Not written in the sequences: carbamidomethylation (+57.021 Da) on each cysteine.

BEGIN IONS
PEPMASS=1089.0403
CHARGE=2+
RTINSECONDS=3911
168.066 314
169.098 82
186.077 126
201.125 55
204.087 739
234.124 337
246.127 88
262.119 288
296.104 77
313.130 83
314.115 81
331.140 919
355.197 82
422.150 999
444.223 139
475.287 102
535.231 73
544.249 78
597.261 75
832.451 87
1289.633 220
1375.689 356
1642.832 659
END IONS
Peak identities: y4 at 475.287; y7 +VEE at 832.451; y12 at 1375.689; y15 +PAV at 1642.832; b2 +NF at 262.119; b3 +C at 422.150; b4 +L at 535.231; a2 at 234.124; int(PA) at 169.098; int(SL) at 201.125; int(PAVS) at 355.197
Candidate: NFCLPAVSPDMIVEESLQK
Est. probability: 90%
Precursor mass error: +5.3 ppm | Intensity explained: 52% | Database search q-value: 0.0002 | Neutral mass: 2176.066 Da

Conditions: The analysed material came from Mus musculus. Experimental condition: strain: GAN-KP gastric cancer cells; material: extracellular vesicles from conditioned medium. Proteins were digested with trypsin. The mass spectrometer was Q Exactive.